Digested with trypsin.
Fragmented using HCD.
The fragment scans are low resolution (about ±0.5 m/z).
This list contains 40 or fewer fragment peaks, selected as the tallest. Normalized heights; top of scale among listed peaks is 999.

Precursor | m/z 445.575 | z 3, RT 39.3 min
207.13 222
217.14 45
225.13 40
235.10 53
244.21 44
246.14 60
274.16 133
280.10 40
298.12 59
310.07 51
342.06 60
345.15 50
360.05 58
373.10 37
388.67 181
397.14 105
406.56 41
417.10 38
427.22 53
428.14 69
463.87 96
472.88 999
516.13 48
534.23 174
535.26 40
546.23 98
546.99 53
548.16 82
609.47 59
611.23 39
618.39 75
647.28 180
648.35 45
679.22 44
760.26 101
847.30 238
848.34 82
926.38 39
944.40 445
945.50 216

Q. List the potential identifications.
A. VGSFPSILHSYK
Posterior probability: 0.99
Other possibilities: none found

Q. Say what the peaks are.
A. 310.07 y2, 373.10 b4-H2O, 397.14 y3, 463.87 y8-H2O++, 472.88 y8++, 516.13 y4-H2O, 534.23 y4, 535.26 y4 iso1, 546.23 y9++, 618.39 y11++, 647.28 y5, 648.35 y5 iso1, 760.26 y6, 847.30 y7, 848.34 y7 iso1, 926.38 y8-H2O, 944.40 y8, 945.50 y8 iso1

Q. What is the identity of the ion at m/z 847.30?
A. mz=847.30; ion=y7; description=the last 7 residues (SILHSYK), charge 1+

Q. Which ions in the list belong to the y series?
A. y2, y3, y4, y5, y6, y7, y8, y9 and y11.

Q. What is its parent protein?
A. Actin-like segregation protein (alfA, S5DTP8), residues 26 to 37.

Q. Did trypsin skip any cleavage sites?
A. Zero missed sites.